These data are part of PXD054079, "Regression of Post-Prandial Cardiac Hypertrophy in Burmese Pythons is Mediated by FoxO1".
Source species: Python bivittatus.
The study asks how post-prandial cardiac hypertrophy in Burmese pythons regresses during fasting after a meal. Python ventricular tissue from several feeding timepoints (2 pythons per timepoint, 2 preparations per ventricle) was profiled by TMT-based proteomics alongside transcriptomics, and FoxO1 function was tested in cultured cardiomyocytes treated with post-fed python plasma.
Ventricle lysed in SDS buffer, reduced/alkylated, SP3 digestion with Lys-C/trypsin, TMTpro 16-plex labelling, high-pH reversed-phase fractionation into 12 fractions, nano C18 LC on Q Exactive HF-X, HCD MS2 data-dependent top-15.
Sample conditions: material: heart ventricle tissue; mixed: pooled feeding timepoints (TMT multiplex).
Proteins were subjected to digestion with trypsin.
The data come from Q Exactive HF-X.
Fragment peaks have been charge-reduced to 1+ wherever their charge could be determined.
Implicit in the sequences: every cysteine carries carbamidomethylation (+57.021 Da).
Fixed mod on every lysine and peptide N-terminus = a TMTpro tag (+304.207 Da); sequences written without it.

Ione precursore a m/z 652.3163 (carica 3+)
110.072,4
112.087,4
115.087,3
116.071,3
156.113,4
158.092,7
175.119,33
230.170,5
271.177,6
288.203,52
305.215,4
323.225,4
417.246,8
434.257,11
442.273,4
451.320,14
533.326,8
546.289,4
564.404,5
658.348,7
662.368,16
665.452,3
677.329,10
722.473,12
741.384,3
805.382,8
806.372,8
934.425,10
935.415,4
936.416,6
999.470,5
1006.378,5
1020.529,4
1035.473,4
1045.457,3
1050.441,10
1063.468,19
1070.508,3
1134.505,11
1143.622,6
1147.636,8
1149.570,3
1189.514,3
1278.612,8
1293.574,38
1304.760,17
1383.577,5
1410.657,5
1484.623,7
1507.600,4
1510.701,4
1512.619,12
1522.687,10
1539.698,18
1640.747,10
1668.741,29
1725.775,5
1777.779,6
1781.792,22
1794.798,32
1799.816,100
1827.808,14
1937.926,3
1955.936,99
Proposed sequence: EVESRDEEMEEIR [0.99]
Modifications: only the fixed ones; Elemental formula: C73[13C]7H132N20[15N]2O32S; Matched intensity: 30%; Bonds covered: 11 of 12; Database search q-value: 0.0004; Protein's organism: Python bivittatus; Precursor neutral mass: 1953.927 Da
Fragment assignments: y2 at 288.203, y10 at 1293.574, y1 at 175.119, b3 at 662.368, b1 at 434.257, y8 at 1050.441, y5 at 677.329, b8 at 1278.612, b2 at 533.326, y6 at 806.372, y3 at 417.246, y1-NH3 at 158.092, y2-NH3 at 271.177, y7 at 935.415, tag ion at 305.215, immonium R-NH3 at 112.087, y4 at 546.289, b6 at 1020.529, b7 at 1149.570, y9-NH3 at 1189.514